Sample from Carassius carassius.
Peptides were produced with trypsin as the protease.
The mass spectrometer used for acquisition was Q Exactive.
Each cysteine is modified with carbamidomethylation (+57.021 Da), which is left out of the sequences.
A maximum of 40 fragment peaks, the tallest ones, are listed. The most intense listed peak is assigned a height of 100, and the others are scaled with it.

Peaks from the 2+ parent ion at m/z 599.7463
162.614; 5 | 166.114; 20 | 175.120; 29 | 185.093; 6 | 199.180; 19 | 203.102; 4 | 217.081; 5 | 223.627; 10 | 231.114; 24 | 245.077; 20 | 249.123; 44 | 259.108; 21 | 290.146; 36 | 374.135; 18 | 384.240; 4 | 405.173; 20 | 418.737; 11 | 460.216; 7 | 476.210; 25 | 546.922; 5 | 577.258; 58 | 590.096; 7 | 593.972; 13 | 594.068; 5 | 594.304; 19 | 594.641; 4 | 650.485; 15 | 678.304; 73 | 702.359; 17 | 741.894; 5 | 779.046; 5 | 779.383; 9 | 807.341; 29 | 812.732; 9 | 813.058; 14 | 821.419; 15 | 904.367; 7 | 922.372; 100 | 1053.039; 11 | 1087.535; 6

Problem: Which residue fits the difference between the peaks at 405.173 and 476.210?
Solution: The step is 71.037; alanine (A) has residue mass 71.037 and matches it.

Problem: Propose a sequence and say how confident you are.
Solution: EFDETTADDR 99%

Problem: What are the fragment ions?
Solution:
- y1, 175.120
- y2, 290.146
- y3, 405.173
- y4, 476.210
- y5, 577.258
- y6, 678.304
- y7, 807.341
- y8, 922.372
- y8-H2O, 904.367
- b2-H2O, 259.108
- b3-H2O, 374.135
- a2, 249.123
- int(TT-H2O), 185.093
- int(TT), 203.102
- int(DE-CO), 217.081
- int(DE), 245.077

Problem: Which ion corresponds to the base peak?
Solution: The signal at m/z 922.372 corresponds to y8, namely the last 8 residues (DETTADDR), charge 1+.